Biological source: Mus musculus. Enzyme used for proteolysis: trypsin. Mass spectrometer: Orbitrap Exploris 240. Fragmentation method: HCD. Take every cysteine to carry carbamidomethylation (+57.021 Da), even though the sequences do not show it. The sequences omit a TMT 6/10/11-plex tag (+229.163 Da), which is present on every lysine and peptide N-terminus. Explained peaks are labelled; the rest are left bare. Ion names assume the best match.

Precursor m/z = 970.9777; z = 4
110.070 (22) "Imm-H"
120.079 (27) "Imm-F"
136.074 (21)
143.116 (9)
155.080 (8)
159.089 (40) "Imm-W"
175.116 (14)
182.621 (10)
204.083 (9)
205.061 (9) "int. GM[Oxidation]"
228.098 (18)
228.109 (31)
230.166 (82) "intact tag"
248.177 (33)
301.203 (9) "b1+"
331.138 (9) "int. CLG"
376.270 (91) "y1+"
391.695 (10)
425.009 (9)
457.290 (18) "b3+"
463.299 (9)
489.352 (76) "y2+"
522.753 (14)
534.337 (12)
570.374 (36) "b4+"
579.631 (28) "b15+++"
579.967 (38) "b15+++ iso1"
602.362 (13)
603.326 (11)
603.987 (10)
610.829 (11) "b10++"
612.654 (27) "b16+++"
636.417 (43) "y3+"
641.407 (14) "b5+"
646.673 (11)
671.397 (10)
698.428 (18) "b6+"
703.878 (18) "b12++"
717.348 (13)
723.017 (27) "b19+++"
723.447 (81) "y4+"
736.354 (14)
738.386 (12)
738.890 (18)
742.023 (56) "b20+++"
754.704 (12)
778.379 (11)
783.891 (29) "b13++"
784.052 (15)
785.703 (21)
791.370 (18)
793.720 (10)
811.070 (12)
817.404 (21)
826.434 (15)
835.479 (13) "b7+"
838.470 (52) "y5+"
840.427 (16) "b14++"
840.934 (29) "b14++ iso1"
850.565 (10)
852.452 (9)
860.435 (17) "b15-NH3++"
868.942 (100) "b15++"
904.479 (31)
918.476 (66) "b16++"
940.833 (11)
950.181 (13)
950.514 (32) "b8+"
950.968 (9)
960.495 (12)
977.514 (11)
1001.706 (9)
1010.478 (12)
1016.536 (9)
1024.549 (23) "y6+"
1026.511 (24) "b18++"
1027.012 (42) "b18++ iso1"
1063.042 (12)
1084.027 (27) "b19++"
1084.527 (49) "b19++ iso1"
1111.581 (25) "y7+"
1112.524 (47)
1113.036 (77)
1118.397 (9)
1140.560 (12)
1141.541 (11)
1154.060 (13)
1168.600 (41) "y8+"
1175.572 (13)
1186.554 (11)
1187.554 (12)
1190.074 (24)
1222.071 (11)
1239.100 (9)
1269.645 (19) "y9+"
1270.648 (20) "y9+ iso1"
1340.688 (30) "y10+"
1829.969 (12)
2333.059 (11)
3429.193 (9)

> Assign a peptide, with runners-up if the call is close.
* AGVLAGHDNRVSCLGVTDDGM[Oxidation]AVATGSWDSFLK [99%]

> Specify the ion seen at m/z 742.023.
The signal at m/z 742.023 corresponds to b20+++, namely the first 20 residues (AGVLAGHDNRVSCLGVTDDG), charge 3+.